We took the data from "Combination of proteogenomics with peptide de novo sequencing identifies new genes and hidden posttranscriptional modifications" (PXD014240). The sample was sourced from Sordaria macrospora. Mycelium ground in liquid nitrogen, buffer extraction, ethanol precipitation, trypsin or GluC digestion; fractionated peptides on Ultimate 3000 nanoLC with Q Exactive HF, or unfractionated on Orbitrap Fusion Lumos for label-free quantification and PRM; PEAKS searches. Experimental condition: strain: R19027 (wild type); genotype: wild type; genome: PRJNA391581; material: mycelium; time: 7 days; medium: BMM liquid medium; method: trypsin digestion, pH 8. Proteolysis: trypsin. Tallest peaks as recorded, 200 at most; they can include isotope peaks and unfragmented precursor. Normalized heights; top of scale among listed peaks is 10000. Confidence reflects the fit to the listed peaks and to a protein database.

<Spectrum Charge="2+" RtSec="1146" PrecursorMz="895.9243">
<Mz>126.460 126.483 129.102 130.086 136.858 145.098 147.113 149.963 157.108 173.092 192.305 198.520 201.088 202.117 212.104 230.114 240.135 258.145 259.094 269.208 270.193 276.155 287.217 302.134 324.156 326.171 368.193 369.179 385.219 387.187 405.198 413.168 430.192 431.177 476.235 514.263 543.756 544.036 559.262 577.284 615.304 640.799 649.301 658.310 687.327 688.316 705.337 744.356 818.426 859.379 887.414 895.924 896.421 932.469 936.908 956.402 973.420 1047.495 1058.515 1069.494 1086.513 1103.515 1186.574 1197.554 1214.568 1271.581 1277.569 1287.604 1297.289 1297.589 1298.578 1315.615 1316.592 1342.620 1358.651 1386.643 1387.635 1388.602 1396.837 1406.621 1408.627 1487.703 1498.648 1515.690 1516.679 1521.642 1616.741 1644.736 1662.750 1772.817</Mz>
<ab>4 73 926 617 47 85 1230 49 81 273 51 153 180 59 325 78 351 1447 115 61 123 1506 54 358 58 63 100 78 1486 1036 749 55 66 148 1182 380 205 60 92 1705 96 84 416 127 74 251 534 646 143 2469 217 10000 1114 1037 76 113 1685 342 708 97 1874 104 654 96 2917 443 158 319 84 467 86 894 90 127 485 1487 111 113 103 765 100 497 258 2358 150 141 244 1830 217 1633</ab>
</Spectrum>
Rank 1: RLDETEDNLQTAEEK, probability 0.99
Backbone bonds with an ion: 13 of 14 | Taxon: Sordaria macrospora | Neutral mass: 1789.834 Da
Ions assigned: y1-H2O (129.10), y1-NH3 (130.09), internal-TA-CO (145.10), y1 (147.11), internal-TA (173.09), internal-AE (201.09), internal-QT-CO (202.12), internal-QT-H2O (212.10), internal-QT (230.11), y2-H2O (258.15), internal-EE (259.09), b2 (270.19), y2 (276.16), internal-TAE (302.13), b3-NH3 (368.19), b3 (385.22), y3-H2O (387.19), y3 (405.20), b7²⁺ (430.19), internal-TAEE (431.18), y4 (476.24), b4 (514.26), b9²⁺ (543.76), y5 (577.28), b5 (615.30), b11-H2O²⁺ (649.30), b11²⁺ (658.31), y6-H2O (687.33), y6-NH3 (688.32), y6 (705.34), b6 (744.36), y7 (818.43), b7 (859.38), precursor-NH3²⁺ (887.41), precursor²⁺ (895.92), precursor²⁺ 13C (896.42), y8 (932.47), b8-NH3 (956.40), b8 (973.42), y9 (1047.50), a9 (1058.52), b9 (1086.51), a10 (1186.57), b10 (1214.57), b11-H2O (1297.59), b11 (1315.62), a12 (1358.65), b12 (1386.64), b12 13C (1387.64), y12-H2O (1388.60), y12 (1406.62), a13 (1487.70), b13-NH3 (1498.65), b13 (1515.69), y13 (1521.64), y14-H2O (1616.74), b14 (1644.74)